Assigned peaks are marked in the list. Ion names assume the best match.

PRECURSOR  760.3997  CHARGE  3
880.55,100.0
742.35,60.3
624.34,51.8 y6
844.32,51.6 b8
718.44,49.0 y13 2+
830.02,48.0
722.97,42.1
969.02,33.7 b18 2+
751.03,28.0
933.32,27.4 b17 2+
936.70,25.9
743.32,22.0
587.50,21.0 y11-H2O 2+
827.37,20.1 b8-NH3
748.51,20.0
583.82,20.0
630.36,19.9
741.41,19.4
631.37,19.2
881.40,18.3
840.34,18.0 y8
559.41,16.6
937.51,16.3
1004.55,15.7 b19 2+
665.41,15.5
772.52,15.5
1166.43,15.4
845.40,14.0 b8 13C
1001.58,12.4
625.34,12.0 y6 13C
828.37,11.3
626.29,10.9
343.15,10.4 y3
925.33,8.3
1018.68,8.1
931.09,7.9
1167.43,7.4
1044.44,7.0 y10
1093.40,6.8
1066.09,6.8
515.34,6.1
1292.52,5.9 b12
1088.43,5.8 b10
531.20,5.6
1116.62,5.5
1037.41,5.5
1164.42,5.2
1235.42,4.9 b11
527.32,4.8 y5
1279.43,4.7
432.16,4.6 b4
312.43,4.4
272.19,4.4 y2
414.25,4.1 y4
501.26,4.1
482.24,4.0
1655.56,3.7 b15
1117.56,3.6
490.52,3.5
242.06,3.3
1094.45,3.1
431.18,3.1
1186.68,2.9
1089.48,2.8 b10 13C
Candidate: NGFLN[Deamidated]LALPFFGFSEPLAAPR
Chance of being right: 55%
Could also be: N[Deamidated]GFLNLALPFFGFSEPLAAPR (confidence 40%)
Positional isomers that this scan does not fully resolve.
Species: Homo sapiens
Observed mass: 2278.177 Da

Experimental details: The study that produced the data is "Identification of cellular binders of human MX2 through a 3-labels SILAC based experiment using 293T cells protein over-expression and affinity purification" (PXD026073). The biological source of the sample is Homo sapiens. Recorded for this sample: strain: 293T; material: cell lysate; extract: streptavidin affinity purification. Peptides were generated by digestion with trypsin. Spectra from LTQ Orbitrap Velos. Fragment m/z values are accurate only to about 0.5.